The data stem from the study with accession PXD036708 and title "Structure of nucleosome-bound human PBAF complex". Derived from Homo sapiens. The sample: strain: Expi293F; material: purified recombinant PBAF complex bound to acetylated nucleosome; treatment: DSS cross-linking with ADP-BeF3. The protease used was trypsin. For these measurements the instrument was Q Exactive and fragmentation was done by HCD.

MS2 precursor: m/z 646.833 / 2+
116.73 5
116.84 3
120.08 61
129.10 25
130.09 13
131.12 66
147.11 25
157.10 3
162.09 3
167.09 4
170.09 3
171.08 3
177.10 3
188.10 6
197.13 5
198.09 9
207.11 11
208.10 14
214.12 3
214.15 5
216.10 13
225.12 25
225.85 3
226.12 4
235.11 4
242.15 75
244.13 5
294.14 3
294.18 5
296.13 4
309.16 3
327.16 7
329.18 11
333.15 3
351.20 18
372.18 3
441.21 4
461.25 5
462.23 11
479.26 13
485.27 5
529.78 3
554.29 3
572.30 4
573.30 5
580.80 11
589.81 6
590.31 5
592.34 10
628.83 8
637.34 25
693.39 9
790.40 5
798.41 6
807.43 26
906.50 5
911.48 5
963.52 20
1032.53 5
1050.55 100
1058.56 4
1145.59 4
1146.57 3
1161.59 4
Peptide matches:
1) FSFITH[+57.0215]LQDK [0.70]
Precursor neutral mass: 1291.651 Da
Explained peaks: 147.11 y1, 798.41 y6, 911.48 y7, 1058.56 y8, 529.78 y8²⁺, 1145.59 y9, 573.30 y9²⁺, 235.11 b2, 790.40 b6, 1146.57 b9, 129.10 y1-H2O, 130.09 y1-NH3, 244.13 y2-H2O, 372.18 y3-H2O, 485.27 y4-H2O, 207.11 a2, 120.08 F immonium